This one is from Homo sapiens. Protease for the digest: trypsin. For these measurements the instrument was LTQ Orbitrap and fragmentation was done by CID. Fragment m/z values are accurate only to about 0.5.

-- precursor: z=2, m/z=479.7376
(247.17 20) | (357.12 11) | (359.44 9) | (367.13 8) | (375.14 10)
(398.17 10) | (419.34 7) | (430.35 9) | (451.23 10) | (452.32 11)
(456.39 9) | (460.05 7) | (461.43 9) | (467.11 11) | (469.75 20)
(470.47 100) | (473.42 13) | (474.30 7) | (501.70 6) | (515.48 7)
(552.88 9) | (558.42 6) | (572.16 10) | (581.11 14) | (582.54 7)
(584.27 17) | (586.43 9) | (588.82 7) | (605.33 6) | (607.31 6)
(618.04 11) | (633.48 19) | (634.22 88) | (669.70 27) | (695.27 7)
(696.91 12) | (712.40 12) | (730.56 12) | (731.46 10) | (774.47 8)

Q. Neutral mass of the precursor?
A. 957.461 Da, from (m/z − 1.00728) × 2.

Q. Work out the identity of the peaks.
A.
- y(5), 456.39
- y(6), 584.27
- y(9)^2, 451.23
- b(4), 375.14
- y(7)-H2O, 695.27
- b(4)-H2O or y(7)^2, 357.12
- p-H2O^2, 470.47

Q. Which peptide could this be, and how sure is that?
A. GMGEKPPSGV
ID confidence: 99%

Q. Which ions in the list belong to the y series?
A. y5, y6 and y9.

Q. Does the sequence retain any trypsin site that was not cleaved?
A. None were missed.

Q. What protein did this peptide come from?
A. Calcium/calmodulin-dependent protein kinase II inhibitor 2 (CAMK2N2, Q96S95), residues 70 to 79.

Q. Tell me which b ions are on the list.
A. b4.